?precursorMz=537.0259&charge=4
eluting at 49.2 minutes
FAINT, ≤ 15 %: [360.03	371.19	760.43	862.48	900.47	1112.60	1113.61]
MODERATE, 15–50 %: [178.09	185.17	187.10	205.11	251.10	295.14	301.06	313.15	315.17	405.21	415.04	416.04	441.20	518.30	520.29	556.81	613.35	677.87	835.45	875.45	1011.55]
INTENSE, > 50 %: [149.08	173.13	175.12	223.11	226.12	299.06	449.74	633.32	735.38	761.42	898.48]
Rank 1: YSPQSIDELTIHKDITER
Confidence: confident
Also possible: none
Molecular formula: C93H149N25O33
Monoisotopic mass: 2144.0750 Da
Cleavages seen: 13 of 17
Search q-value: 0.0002
Identified fragments:
175.12: y1
405.21: y3
518.30: y4
633.32: y5
761.42: y6
898.48: y7
449.74: y7++
1011.55: y8
1112.60: y9
556.81: y9++
613.35: y10++
677.87: y11++
735.38: y12++
835.45: y14++
251.10: b2
226.12: internal PQ
295.14: internal SPQ-H2O
313.15: internal SPQ
1113.61: y9 M+1

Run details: The sample under study is from Plasmodium falciparum 3D7. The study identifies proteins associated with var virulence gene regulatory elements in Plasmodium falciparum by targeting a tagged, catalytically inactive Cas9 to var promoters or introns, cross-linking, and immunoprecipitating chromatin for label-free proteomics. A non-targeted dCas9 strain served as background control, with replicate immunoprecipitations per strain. Recorded for this sample: strain: 3D7. Digestion protease: trypsin. Peptides were fragmented with HCD and the spectra were recorded on Q Exactive HF-X.